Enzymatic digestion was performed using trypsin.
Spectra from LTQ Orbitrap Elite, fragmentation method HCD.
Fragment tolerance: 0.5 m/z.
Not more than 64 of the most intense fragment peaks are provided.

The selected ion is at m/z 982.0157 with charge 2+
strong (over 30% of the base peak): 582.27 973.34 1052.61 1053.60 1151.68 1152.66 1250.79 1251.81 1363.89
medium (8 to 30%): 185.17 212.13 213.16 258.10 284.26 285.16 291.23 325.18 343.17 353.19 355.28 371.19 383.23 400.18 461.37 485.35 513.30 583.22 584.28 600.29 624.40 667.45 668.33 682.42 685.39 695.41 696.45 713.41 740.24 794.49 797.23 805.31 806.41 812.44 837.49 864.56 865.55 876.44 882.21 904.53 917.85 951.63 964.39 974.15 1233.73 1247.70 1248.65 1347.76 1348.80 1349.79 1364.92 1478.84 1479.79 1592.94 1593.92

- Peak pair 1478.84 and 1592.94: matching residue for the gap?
  The step is 114.10; asparagine (N) has residue mass 114.04 and matches it.

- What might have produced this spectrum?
  EAGLNDIVVTNGRYGLGSK (prob. 99%)

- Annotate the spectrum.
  {"291.23": "y3", "461.37": "y5", "624.40": "y6", "837.49": "y8", "951.63": "y9", "1052.61": "y10", "1151.68": "y11", "1250.79": "y12", "1363.89": "y13", "682.42": "y13 2+", "1478.84": "y14", "740.24": "y14 2+", "1592.94": "y15", "797.23": "y15 2+", "882.21": "y17 2+", "258.10": "b3", "371.19": "b4", "485.35": "b5", "600.29": "b6", "713.41": "b7", "812.44": "b8", "1233.73": "y12-NH3", "353.19": "b4-H2O", "582.27": "b6-H2O", "695.41": "b7-H2O", "696.45": "b7-NH3", "794.49": "b8-H2O", "343.17": "a4", "685.39": "a7", "973.34": "precursor-H2O 2+", "1053.60": "y10 13C", "1152.66": "y11 13C", "1251.81": "y12 13C", "1364.92": "y13 13C", "1479.79": "y14 13C", "1593.92": "y15 13C"}

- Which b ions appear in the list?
  b3, b4, b5, b6, b7 and b8.

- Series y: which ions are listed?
  y3, y5, y6, y8, y9, y10, y11, y12, y13, y14, y15 and y17.

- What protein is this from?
  Pyruvate:ferredoxin oxidoreductase (Ccel_0016, B8I3S7, Ruminiclostridium cellulolyticum), residues 350 to 368.